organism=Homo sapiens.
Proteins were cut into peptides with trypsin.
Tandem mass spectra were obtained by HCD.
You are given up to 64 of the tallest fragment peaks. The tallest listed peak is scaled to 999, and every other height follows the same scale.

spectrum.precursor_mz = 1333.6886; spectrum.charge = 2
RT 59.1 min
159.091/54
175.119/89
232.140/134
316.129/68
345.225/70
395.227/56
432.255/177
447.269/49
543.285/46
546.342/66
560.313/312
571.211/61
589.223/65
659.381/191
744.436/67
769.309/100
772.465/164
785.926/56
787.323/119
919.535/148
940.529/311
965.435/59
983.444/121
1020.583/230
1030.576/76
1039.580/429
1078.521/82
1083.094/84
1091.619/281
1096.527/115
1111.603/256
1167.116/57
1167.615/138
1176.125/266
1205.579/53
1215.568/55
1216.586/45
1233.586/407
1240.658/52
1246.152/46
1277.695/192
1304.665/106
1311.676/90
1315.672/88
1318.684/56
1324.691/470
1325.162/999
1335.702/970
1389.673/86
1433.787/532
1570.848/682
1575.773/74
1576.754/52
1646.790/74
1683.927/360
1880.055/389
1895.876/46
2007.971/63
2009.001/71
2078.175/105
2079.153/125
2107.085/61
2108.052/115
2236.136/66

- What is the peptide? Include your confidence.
  WEEGSPTPVLHVGWATFLVQSLGR
Match probability: 99%

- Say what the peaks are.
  [(1325.162, "p-NH3++"), (1570.848, "y14"), (1433.787, "y13"), (1324.691, "p-H2O++"), (1039.580, "y19++"), (1233.586, "b11"), (1880.055, "y17"), (1683.927, "y15"), (560.313, "y5"), (940.529, "y17++"), (1091.619, "y10"), (1176.125, "y22++"), (1111.603, "y21++"), (1020.583, "y9"), (1277.695, "y11"), (659.381, "y6"), (432.255, "y4"), (772.465, "y7"), (919.535, "y8"), (1167.615, "y22-NH3++"), (232.140, "y2"), (983.444, "b9"), (787.323, "b7"), (1096.527, "b10"), (769.309, "b7-H2O"), (175.119, "y1"), (1389.673, "b13"), (1083.094, "y20++"), (1078.521, "b10-H2O"), (1030.576, "y19-H2O++"), (1646.790, "b15"), (345.225, "y3"), (316.129, "b2"), (546.342, "internal-PVLHV"), (589.223, "b5"), (571.211, "b5-H2O"), (965.435, "b9-H2O"), (1167.116, "y22-H2O++"), (785.926, "y14++"), (395.227, "internal-PTPV"), (1215.568, "b11-H2O"), (159.091, "imm. W"), (1240.658, "y23++"), (447.269, "internal-PVLH"), (543.285, "y5-NH3")]

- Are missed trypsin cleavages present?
  Zero.

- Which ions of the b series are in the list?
  b2, b5, b7, b9, b10, b11, b13 and b15.

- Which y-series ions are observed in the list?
  y1, y2, y3, y4, y5, y6, y7, y8, y9, y10, y11, y13, y14, y15, y17, y19, y20, y21, y22 and y23.